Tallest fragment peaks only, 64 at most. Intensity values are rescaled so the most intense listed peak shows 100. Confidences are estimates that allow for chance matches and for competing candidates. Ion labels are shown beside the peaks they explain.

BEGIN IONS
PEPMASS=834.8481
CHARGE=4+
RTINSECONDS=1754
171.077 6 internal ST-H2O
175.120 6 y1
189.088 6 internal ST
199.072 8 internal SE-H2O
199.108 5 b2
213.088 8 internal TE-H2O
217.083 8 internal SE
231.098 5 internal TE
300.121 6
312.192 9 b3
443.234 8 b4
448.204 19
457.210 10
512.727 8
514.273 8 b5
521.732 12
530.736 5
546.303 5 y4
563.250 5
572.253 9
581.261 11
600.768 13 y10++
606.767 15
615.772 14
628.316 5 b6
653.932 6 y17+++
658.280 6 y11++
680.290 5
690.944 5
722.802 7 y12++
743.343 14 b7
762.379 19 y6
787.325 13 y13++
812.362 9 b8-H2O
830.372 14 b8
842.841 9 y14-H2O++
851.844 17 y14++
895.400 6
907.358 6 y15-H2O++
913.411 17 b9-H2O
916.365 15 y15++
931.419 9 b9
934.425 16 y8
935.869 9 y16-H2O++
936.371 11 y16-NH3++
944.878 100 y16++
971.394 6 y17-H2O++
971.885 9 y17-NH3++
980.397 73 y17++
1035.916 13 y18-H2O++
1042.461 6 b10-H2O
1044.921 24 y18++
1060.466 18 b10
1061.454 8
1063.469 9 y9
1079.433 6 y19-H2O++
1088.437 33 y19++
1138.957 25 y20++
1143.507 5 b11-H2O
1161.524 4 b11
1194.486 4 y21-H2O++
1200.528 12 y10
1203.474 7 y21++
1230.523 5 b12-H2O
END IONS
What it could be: {"TPLMANDSTETSEAGEEEEDHEGDSENKER": "75%", "PTLMANDSTETSEAGEEEEDHEGDSENKER": "25%"}
Neutral mass: 3335.363 Da

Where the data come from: The sample analysed here came from Homo sapiens. Fragmentation by HCD.